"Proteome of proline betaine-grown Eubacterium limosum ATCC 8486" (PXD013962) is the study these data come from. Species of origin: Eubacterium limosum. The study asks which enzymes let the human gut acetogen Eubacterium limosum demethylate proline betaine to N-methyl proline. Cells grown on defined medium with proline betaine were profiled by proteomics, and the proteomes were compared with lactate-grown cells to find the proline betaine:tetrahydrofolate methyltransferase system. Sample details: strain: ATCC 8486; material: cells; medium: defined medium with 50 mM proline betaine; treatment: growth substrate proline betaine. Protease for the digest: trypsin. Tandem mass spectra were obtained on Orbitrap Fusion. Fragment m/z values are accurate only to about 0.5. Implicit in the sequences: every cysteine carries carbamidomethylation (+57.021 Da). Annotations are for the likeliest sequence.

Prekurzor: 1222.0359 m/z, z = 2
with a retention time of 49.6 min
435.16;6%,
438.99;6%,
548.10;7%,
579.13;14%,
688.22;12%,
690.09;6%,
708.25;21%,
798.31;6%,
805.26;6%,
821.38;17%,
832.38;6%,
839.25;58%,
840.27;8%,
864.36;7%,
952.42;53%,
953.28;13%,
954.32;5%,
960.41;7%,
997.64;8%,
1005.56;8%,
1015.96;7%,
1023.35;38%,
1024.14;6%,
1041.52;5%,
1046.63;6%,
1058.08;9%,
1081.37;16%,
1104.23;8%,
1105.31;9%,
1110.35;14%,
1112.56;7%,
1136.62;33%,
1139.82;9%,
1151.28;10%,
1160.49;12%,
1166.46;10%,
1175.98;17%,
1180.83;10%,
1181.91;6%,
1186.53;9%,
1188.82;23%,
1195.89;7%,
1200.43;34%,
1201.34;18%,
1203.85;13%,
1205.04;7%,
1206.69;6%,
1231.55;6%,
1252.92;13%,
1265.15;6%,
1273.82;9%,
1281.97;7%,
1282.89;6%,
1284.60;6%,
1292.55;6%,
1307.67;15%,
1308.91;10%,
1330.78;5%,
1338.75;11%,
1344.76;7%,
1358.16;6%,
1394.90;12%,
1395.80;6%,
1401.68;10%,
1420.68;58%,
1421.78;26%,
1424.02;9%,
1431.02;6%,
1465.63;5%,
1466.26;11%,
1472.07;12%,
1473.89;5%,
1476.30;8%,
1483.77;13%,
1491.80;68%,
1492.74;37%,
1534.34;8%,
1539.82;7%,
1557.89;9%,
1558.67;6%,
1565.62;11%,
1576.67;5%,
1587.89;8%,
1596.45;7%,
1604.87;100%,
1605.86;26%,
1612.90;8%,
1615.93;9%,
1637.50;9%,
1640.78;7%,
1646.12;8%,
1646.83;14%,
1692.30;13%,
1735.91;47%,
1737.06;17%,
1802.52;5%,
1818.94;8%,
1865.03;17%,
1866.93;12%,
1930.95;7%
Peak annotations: y4 (435.16) | y6 +GS (579.13) | y7 +E (708.25) | y8 +M (839.25) | y9 +L (952.42) | y10 +A (1023.35) | y11 +L (1136.62) | y14 +AEF (1483.77) | y15 +E (1612.90) | b9 (960.41) | b11 +AE (1160.49) | b12 +F (1307.67) | b13 +L (1420.68) | b14 +A (1491.80) | b15 +L (1604.87) | b16 +M (1735.91) | b17 +E (1865.03) | y8-18 (821.38) | y10-18 (1005.56) | y14-18 (1465.63) | b14-18 (1473.89) | y8 isotope (840.27) | y9 isotope (953.28) | b13 isotope (1421.78) | b14 isotope (1492.74) | b15 isotope (1605.86) | b16 isotope (1737.06)
Proposed sequence: FPAIAAEMEAEFLALMEGSGDDE
Posterior probability: 0.90
Modified residues: none
Theoretical neutral mass: 2442.0607 Da
Mass error: -1.4 ppm
Matched intensity: 53%
Cleavages seen: 10 of 22